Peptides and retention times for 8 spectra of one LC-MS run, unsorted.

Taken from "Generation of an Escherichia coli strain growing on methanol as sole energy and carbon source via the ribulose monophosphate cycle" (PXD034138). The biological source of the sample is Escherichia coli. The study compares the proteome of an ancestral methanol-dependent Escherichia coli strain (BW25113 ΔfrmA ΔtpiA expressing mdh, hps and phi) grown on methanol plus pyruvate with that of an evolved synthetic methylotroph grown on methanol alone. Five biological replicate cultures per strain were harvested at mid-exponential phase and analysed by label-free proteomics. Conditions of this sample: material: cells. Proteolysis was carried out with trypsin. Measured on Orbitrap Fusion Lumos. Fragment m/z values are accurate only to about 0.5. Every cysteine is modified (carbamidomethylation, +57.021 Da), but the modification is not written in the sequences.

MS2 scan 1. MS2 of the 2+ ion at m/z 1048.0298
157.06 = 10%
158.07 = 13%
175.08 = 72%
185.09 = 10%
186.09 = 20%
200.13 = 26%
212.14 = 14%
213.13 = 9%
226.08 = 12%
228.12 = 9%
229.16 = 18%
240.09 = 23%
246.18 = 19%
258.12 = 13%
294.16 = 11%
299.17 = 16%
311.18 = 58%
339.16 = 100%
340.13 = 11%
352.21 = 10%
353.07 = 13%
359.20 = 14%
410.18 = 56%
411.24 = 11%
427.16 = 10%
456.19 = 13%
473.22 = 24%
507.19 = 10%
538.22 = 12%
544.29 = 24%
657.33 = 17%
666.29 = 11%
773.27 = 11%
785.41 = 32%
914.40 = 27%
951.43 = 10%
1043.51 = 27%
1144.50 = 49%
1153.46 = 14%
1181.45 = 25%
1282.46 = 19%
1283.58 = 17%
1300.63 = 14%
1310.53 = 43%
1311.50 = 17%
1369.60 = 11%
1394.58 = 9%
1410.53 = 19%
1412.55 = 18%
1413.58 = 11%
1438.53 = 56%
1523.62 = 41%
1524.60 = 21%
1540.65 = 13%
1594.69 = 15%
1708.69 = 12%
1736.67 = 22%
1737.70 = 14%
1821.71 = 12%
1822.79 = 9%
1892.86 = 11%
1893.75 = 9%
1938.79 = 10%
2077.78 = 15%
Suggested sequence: (pyro)-QNLAQQERTEEQLANIAR, almost certain
Assignments: 339.16 (b(3)), 175.08 (y(1)), 311.18 (a(3)), 1438.53 (b(12)), 410.18 (b(4)), 1144.50 (y(10)), 1310.53 (b(11)), 785.41 (y(7)), 914.40 (y(8)), 1043.51 (y(9)), 1181.45 (b(10)), 544.29 (y(5)), 473.22 (y(4)), 1736.67 (b(15)), 246.18 (y(2)), 229.16 (y(2)-NH3), 1311.50 (b(11) iso1), 657.33 (y(6)), 1594.69 (a(14)), 359.20 (y(3)), 1737.70 (b(15) iso1), 1300.63 (y(11)), 158.07 (y(1)-NH3), 1540.65 (y(13)-NH3), 456.19 (y(4)-NH3), 226.08 (b(2)), 538.22 (b(5)), 411.24 (b(4) iso1), 666.29 (b(6)), 1892.86 (a(17)), 951.43 (b(8)), 157.06 (y(1)-H2O), 228.12 (y(2)-H2O)
Recorded at 98.6 min

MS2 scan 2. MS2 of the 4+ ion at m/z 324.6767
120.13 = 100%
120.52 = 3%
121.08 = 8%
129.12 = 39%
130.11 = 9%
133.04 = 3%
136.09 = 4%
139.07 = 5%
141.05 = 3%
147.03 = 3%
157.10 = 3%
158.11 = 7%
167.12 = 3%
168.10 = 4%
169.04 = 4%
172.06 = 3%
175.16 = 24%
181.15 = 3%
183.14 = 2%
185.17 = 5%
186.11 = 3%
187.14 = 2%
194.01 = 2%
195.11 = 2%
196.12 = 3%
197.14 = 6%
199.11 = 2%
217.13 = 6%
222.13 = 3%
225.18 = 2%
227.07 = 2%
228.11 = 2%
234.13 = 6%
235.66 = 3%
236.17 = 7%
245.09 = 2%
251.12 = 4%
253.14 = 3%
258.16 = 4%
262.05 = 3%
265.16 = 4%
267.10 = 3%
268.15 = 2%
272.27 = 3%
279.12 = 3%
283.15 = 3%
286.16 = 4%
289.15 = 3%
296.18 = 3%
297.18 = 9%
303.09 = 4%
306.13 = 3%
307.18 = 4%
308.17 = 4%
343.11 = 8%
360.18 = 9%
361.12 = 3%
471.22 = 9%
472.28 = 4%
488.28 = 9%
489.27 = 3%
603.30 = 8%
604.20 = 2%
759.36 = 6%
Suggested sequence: FNFKGVDQGKR, almost certain
Assignments: 120.13 (immonium F), 175.16 (y(1)), 471.22 (y(4)-NH3), 488.28 (y(4)), 360.18 (y(3)), 603.30 (y(5)), 158.11 (y(1)-NH3), 759.36 (y(7)), 234.13 (a(2)), 286.16 (y(2)-NH3), 303.09 (y(2)), 157.10 (y(1)-H2O), 489.27 (y(4) iso1), 262.05 (b(2)), 604.20 (y(5) iso1)
Recorded at 42.2 min

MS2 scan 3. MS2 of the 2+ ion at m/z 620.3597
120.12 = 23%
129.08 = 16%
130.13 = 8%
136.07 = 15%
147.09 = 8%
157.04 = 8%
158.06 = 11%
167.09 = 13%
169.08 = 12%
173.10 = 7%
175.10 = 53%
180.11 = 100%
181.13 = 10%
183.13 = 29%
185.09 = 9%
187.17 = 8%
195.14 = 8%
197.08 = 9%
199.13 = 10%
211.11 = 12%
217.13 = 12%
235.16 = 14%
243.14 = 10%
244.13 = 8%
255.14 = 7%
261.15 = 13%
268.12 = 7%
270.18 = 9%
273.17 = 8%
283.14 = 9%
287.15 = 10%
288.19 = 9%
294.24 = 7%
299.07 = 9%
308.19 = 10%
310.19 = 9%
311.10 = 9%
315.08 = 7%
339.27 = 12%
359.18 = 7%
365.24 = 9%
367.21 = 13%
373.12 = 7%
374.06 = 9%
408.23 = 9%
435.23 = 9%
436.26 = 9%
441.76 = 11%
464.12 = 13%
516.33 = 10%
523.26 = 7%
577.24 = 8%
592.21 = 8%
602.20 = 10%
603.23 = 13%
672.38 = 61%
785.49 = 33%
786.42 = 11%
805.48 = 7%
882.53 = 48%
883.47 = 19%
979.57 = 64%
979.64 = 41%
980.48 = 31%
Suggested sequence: LM(ox)PPLGVLLDR, almost certain
Assignments: 979.57 (y(9)), 672.38 (y(6)), 175.10 (y(1)), 882.53 (y(8)), 785.49 (y(7)), 883.47 (y(8) iso1), 261.15 (b(2)), 786.42 (y(7) iso1), 441.76 (y(8)++), 158.06 (y(1)-NH3), 243.14 (b(2)-H2O), 516.33 (y(4)), 308.19 (y(5)++), 273.17 (y(2)-NH3), 157.04 (y(1)-H2O)
Recorded at 127.0 min

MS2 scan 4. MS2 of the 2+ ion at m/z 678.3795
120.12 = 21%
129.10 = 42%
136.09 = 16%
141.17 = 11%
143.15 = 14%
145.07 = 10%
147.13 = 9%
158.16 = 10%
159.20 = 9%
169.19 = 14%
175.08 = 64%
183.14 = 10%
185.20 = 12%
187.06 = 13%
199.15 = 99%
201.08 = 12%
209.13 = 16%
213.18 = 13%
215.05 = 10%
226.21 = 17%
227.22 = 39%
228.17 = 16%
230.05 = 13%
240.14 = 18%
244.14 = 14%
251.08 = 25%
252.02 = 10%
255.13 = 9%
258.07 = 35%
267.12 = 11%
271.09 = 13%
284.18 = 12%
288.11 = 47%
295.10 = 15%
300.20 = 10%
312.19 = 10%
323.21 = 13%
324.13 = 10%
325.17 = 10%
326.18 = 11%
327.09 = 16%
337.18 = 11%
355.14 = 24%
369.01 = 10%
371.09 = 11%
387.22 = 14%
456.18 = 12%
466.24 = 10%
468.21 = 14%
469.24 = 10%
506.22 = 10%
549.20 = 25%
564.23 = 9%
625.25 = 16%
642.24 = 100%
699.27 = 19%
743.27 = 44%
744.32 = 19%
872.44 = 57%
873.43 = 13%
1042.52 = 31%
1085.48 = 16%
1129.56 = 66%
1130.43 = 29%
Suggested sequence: LLSGIETPAGELR, almost certain
Assignments: 642.24 (y(6)), 199.15 (a(2)), 1129.56 (y(11)), 175.08 (y(1)), 872.44 (y(8)), 288.11 (y(2)), 743.27 (y(7)), 227.22 (b(2)), 1042.52 (y(10)), 1130.43 (y(11) iso1), 744.32 (y(7) iso1), 625.25 (y(6)-NH3), 209.13 (b(2)-H2O), 873.43 (y(8) iso1), 456.18 (y(4)-H2O), 371.09 (b(4)), 466.24 (b(5)-H2O)
Recorded at 98.8 min

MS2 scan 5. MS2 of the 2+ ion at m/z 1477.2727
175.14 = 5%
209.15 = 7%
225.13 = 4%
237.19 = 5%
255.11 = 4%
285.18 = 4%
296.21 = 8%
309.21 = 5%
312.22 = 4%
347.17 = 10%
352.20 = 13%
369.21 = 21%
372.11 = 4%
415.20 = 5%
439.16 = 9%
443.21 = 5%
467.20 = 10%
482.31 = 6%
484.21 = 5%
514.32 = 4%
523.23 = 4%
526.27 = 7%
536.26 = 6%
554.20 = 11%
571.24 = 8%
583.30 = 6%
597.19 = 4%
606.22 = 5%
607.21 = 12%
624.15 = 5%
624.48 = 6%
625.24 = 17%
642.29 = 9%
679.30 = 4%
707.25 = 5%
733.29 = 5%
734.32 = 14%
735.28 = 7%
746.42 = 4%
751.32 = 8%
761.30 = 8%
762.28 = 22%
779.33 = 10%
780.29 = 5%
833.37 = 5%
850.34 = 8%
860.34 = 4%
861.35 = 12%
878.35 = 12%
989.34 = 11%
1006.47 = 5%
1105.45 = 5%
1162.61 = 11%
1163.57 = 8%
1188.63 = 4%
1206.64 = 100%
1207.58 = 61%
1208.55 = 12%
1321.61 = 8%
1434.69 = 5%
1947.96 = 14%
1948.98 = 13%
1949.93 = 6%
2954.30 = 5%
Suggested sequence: QAFHSAHVQPVFAVLDPVYTYTLPPR, almost certain
Assignments: 1206.64 (y(10)), 1207.58 (y(10) iso1), 762.28 (b(7)-NH3), 369.21 (y(3)), 625.24 (b(6)-NH3), 1947.96 (y(17)), 1948.98 (y(17) iso1), 352.20 (y(3)-NH3), 861.35 (b(8)-NH3), 878.35 (b(8)), 989.34 (b(9)-NH3), 554.20 (b(5)-NH3), 347.17 (b(3)), 779.33 (b(7)), 467.20 (b(4)-NH3), 642.29 (b(6)), 751.32 (a(7)), 571.24 (b(5)), 850.34 (a(8)), 761.30 (b(7)-H2O), 482.31 (y(4)), 583.30 (y(5)), 1434.69 (y(12)), 175.14 (y(1)), 484.21 (b(4)), 624.15 (b(6)-H2O), 780.29 (b(7) iso1), 1006.47 (b(9)), 746.42 (y(6)), 860.34 (b(8)-H2O), 1188.63 (y(10)-H2O), 255.11 (y(2)-NH3)
Recorded at 127.9 min

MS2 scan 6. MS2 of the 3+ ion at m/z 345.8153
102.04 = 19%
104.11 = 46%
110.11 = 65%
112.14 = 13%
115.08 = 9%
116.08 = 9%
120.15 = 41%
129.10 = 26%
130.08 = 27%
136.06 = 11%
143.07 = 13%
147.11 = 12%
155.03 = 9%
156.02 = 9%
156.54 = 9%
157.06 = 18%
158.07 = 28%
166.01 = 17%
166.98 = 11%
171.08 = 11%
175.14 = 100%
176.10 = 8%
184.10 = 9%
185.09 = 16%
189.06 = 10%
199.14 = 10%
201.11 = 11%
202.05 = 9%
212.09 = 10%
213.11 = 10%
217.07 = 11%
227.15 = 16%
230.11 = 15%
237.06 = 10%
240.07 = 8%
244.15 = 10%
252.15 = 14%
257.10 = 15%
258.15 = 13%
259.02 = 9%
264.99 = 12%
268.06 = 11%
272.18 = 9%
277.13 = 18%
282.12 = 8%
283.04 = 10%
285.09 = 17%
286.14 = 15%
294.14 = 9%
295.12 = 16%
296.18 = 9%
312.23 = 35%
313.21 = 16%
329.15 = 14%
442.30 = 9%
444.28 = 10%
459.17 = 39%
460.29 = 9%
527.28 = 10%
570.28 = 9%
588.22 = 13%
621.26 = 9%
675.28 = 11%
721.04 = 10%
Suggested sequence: MNDSEFHR, almost certain
Assignments: 175.14 (y(1)), 110.11 (immonium H), 104.11 (immonium M), 120.15 (immonium F), 459.17 (y(3)), 312.23 (y(2)), 588.22 (y(4)), 675.28 (y(5)), 460.29 (y(3) iso1)
Recorded at 22.8 min

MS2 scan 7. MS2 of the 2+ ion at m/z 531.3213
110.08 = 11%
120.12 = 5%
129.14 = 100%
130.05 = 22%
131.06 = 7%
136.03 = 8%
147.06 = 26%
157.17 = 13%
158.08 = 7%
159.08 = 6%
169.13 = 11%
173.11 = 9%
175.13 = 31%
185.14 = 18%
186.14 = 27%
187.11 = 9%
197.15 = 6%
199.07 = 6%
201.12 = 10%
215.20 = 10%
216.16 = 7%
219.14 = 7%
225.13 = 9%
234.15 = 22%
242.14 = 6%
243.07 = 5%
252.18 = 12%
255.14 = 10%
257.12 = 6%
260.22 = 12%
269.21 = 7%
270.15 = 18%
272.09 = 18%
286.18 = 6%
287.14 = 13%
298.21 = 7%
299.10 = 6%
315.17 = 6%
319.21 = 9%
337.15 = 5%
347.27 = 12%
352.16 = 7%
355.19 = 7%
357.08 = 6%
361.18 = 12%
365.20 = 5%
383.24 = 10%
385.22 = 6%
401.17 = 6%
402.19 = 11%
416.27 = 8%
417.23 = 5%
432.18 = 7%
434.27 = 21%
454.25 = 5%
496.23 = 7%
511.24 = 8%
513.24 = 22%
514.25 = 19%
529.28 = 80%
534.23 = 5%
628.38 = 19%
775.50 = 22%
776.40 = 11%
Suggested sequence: TGKFVPATLK, almost certain
Assignments: 129.14 (y(1)-H2O), 529.28 (y(5)), 147.06 (y(1)), 775.50 (y(7)), 434.27 (b(4)), 628.38 (y(6)), 270.15 (b(3)-NH3), 287.14 (b(3)), 260.22 (y(2)), 361.18 (y(3)), 776.40 (y(7) iso1), 416.27 (b(4)-H2O), 511.24 (y(5)-H2O), 432.18 (y(4)), 269.21 (b(3)-H2O), 242.14 (y(2)-H2O), 159.08 (b(2)), 120.12 (immonium F)
Recorded at 49.7 min

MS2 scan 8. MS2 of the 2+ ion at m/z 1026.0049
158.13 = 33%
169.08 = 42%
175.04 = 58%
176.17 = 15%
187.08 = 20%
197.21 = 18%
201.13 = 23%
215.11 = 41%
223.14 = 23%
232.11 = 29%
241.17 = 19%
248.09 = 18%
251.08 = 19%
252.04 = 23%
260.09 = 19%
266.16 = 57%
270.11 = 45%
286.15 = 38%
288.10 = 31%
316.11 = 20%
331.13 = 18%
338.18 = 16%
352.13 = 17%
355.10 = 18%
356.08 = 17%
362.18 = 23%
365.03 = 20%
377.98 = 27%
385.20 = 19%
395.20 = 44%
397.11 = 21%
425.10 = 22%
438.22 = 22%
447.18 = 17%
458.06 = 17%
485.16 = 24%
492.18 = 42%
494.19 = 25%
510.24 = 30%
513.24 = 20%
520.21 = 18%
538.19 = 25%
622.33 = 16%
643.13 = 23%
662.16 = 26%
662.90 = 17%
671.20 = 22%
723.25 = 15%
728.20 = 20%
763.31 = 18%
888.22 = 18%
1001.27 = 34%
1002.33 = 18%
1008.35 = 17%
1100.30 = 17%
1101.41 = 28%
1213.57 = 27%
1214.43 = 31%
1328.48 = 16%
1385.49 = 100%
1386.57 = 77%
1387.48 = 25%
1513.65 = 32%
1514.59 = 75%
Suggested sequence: EGTLHKGDIVLCGFEYGR, almost certain
Assignments: 1385.49 (y(12)), 1386.57 (y(12) iso1), 175.04 (y(1)), 270.11 (b(3)-H2O), 395.20 (y(3)), 169.08 (b(2)-H2O), 1001.27 (y(8)), 1513.65 (y(13)), 288.10 (b(3)), 510.24 (a(5)), 232.11 (y(2)), 1213.57 (y(10)), 538.19 (b(5)), 671.20 (y(5)), 728.20 (y(6)), 187.08 (b(2)), 260.09 (a(3)), 520.21 (b(5)-H2O), 888.22 (y(7)), 1002.33 (y(8) iso1), 1328.48 (y(11)), 723.25 (b(7))
Recorded at 91.0 min